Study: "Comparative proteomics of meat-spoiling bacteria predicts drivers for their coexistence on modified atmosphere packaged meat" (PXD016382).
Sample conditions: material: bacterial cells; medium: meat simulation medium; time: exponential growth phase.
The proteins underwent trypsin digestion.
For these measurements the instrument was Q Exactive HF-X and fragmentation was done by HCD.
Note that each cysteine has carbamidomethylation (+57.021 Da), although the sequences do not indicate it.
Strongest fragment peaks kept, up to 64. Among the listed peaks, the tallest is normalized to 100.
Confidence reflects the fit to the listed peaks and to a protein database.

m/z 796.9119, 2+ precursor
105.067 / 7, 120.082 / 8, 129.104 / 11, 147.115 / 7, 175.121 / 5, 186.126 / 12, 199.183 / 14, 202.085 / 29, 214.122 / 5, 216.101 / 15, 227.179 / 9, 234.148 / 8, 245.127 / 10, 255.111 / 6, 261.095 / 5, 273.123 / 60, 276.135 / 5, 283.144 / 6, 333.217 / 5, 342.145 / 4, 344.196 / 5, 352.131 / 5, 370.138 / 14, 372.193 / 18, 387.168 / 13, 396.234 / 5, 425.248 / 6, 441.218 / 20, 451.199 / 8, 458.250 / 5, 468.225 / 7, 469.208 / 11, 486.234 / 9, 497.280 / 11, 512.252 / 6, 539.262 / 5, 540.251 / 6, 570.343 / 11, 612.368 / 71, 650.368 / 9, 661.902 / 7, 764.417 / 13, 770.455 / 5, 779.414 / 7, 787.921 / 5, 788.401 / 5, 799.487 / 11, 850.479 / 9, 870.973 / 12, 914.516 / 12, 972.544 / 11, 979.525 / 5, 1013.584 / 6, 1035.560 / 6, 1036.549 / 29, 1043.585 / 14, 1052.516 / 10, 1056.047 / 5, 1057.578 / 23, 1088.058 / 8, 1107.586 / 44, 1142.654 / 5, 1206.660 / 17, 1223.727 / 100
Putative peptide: GSGNAVAGETVAM(ox)VVSK
How sure: good
Matched intensity: 32% | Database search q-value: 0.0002 | Protein match: PTS glucose transporter subunit IIA (RAK27_14305, A0AAW9JSN9) | Position in protein: 153-169 | Taxon: Carnobacterium maltaromaticum | Observed mass: 1591.809 Da | Residues whose order the peaks leave open: G1-G3, N4-A5, T10-V11, A12-V14
Peak labels: 147.115 [y1+], 234.148 [y2+], 333.217 [y3+], 650.368 [y6+], 850.479 [y8+], 979.525 [y9+], 1036.549 [y10+], 1107.586 [y11+], 1206.660 [y12+], 202.085 [b3+], 387.168 [b5+], 486.234 [b6+], 129.104 [y1-H2O+], 972.544 [y10-CH4SO+], 1043.585 [y11-CH4SO+], 1142.654 [y12-CH4SO+], 370.138 [b5-NH3+], 468.225 [b6-H2O+], 469.208 [b6-NH3+], 539.262 [b7-H2O+], 540.251 [b7-NH3+], 788.401 [precursor-NH3++]